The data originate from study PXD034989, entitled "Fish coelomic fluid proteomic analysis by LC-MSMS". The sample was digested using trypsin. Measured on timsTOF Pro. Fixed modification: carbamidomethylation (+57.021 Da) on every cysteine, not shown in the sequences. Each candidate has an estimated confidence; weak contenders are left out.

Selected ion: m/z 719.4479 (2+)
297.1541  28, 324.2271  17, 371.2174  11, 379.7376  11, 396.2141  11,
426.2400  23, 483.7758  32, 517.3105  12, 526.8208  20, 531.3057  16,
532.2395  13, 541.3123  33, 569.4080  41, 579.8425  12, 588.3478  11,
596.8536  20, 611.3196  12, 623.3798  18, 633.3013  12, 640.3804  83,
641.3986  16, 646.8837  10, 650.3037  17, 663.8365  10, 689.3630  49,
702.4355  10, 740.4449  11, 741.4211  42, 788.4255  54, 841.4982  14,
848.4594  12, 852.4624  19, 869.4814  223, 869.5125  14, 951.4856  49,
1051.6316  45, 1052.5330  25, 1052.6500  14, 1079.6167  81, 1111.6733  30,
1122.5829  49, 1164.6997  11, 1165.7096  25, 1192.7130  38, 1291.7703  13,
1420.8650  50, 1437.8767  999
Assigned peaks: y5 569.4080, y10 1111.6733, b5 541.3123, b6 640.3804, b7 741.4211, b7^2 371.2174, b8 869.4814, b9^2 483.7758, b10 1079.6167, b11 1192.7130, b11^2 596.8536, b12 1291.7703, b8-NH3 852.4624, b8-H2O^2 426.2400, b10-H2O^2 531.3057, b11-NH3^2 588.3478, a10 1051.6316, p 1437.8767, internal-PLI 324.2271
Assignment: GRIDVVTQPLIVK
P(correct): 0.99
Runners-up: n/a
Formula: C65H116N18O18
Calculated mass: 1436.8715 Da
Explained intensity: 75%
Bond coverage: 9 of 12
Measured neutral mass: 1436.881 Da
Order not shown by the fragments: G1-I3, D4-V5
Probable second peptide in the scan: NTVATYVGELQSR (2+, m/z 719.37): y6 689.3630, y7 788.4255, y8 951.4856, y9 1052.5330